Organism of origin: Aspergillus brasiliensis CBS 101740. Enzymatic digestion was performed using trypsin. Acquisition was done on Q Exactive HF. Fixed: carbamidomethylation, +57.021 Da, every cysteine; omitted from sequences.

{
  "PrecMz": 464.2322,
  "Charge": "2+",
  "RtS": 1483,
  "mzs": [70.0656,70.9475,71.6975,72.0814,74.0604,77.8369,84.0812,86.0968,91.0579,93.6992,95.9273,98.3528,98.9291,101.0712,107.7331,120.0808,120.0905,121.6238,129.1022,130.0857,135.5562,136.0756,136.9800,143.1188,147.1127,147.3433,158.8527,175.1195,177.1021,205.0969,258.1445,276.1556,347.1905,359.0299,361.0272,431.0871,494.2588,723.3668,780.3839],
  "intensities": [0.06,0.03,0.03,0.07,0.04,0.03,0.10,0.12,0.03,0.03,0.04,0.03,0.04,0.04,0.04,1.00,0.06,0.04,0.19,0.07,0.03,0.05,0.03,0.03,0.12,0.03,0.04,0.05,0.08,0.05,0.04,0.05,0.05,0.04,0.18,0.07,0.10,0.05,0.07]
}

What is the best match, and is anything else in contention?
FGTQFAEK (confidence 0.99)

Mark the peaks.
147.11 is y1; 276.16 is y2; 347.19 is y3; 494.26 is y4; 723.37 is y6; 780.38 is y7; 205.10 is b2; 129.10 is y1-H2O; 130.09 is y1-NH3; 258.14 is y2-H2O; 177.10 is a2; 74.06 is immonium T; 84.08 is immonium K-NH3; 101.07 is immonium Q; 120.08 is immonium F

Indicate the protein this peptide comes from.
EthD domain-containing protein (ASPBRDRAFT_164061, A0A1L9U3Z6), residues 31 to 38.

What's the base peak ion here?
What appears at m/z 120.0808 is immonium F, namely the immonium ion of phenylalanine.

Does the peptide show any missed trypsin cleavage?
Missed sites: 0.